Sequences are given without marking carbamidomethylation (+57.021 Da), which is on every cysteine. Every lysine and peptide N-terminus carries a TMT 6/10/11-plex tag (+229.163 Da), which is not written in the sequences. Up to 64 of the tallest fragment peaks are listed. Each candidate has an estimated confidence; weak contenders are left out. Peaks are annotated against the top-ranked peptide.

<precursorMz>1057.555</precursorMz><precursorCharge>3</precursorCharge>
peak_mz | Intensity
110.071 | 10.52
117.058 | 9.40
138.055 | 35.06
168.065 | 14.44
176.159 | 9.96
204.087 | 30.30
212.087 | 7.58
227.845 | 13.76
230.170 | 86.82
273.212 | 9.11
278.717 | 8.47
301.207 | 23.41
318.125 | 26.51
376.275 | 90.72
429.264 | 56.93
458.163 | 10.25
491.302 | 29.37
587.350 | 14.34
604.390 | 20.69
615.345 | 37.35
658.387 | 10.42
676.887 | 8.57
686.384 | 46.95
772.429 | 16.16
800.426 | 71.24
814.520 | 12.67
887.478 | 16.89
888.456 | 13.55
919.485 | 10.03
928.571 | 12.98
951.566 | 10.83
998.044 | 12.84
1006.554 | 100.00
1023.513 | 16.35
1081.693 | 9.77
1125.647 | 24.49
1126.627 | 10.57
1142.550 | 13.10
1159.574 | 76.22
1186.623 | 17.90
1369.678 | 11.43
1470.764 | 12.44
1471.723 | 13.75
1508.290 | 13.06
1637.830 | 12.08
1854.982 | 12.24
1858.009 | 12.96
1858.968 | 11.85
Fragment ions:
- 230.170: intact tag
- 273.212: a1
- 301.207: b1
- 376.275: y1
- 429.264: b2
- 491.302: y2
- 587.350: a3
- 604.390: y3
- 615.345: b3
- 658.387: a4
- 686.384: b4
- 772.429: a5
- 800.426: b5
- 951.566: y6
- 998.044: y14-NH3 2+
- 1006.554: y14 2+
- 1023.513: b14 2+
- 1125.647: y8
- 1142.550: b8-NH3
- 1159.574: b8
- 1369.678: y10
- 1470.764: y11
Putative peptide: AQWANPFDPSKTEDSSSFLIDK
Confidence: 99%
Formula: C135[13C]12H223N30[15N]3O44; Theoretical neutral mass: 3169.6540 Da; Explained intensity: 68%; Bonds covered: 13 of 21; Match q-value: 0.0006; Protein match: Thyroxine-binding globulin (SERPINA7, P05543); Residues: 208-229; Protein's organism: Homo sapiens; Neutral mass: 3169.643 Da

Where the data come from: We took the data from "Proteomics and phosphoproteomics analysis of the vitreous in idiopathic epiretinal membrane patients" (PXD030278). Sample: Homo sapiens. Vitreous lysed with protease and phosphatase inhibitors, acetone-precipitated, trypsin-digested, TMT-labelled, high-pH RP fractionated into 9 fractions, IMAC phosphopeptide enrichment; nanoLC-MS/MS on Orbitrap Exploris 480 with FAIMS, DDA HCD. Recorded for this sample: material: vitreous humor. Digestion enzyme: trypsin. For these measurements the instrument was Orbitrap Exploris 480 and fragmentation was done by HCD.